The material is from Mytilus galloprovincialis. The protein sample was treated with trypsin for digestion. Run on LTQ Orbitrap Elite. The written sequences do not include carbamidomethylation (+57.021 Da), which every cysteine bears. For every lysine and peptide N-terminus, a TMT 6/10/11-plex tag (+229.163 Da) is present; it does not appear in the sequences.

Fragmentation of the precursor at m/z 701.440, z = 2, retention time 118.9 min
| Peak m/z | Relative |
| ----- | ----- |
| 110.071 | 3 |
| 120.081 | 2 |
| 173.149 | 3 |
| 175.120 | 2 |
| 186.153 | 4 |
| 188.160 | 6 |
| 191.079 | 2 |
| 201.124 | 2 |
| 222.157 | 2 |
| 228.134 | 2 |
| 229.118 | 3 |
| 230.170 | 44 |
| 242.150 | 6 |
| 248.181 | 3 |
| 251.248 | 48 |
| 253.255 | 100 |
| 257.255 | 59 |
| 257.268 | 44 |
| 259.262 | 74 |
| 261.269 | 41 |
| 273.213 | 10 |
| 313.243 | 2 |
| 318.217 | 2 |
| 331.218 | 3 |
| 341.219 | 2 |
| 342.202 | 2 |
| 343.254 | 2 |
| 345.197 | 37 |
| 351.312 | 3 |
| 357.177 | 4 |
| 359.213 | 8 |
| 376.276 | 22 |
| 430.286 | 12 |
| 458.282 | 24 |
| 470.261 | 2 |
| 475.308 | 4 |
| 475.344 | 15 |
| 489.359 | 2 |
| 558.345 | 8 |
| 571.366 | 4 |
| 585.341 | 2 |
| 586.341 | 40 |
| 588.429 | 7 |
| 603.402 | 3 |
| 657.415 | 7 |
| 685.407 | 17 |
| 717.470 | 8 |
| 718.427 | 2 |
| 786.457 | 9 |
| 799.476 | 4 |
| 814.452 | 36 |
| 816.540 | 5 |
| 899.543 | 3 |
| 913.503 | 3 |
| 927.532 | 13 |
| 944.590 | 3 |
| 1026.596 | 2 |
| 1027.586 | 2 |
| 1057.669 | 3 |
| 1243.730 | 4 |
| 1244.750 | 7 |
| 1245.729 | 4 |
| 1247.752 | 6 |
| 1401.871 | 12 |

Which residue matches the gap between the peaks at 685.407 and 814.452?
That is a gap of 129.045, so it matches glutamate (E) (residue mass 129.043).

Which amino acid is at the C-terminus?
K, that is, lysine.

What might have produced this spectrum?
1) DLQVEIVK	0.99

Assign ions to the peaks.
230.17 is tag ion | 341.22 is internal LQV | 342.20 is internal VEI | 345.20 is b1 | 357.18 is internal QVE | 376.28 is y1 | 430.29 is a2 | 458.28 is b2 | 470.26 is internal LQVE | 475.34 is y2 | 558.35 is a3 | 586.34 is b3 | 588.43 is y3 | 657.42 is a4 | 685.41 is b4 | 717.47 is y4 | 786.46 is a5 | 814.45 is b5 | 816.54 is y5 | 899.54 is a6 | 927.53 is b6 | 944.59 is y6 | 1026.60 is b7 | 1401.87 is prec

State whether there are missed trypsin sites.
Zero.

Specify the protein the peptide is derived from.
Pumilio RNA-binding family (MGAL_10B090163, A0A8B6G0P4), residues 413 to 420.

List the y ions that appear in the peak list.
y1, y2, y3, y4, y5 and y6.